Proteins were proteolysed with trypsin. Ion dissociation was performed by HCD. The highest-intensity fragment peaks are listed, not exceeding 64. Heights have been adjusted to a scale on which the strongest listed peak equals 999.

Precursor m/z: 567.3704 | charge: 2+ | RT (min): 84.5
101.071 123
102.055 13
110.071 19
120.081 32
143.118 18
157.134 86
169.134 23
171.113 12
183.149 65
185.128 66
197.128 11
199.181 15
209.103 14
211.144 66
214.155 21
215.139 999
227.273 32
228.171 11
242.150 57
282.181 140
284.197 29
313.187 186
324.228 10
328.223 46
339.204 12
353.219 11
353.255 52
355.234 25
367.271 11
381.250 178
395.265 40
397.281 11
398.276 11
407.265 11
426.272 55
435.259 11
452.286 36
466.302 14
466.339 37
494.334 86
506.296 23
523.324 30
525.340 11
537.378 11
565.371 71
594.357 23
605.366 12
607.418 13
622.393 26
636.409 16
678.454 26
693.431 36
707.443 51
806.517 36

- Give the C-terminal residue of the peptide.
  The residue is valine (V).

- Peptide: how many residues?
  Peptide length = 11 residues.

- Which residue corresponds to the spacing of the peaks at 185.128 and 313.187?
  Observed difference: 128.059. Matching residue: glutamine (Q). Residue mass: 128.059.

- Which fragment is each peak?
  215.139 y2 +PV, 328.223 y3 +L, 185.128 b2 +AL, 313.187 b3 +Q, 426.272 b4 +L, 523.324 b5 +P, 636.409 b6 +I, 707.443 b7 +A, 806.517 b8 +V, 197.128 y2-H2O, 506.296 b5-NH3, 157.134 a2, 398.276 a4, 143.118 internal-AV-CO, 171.113 internal-AV, 183.149 internal-LP-CO, 211.144 internal-LP, 214.155 internal-LQ-CO, 242.150 internal-LQ, 282.181 internal-PIA, 284.197 internal-IAV, 324.228 internal-LPI, 339.204 internal-QLP, 355.234 internal-LQL, 381.250 internal-PIAV, 395.265 internal-LPIA, 397.281 internal-IAVL, 452.286 internal-LQLP, 494.334 internal-PIAVL, 101.071 immonium Q

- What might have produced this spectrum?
  ALQLPIAVLPV (near certain)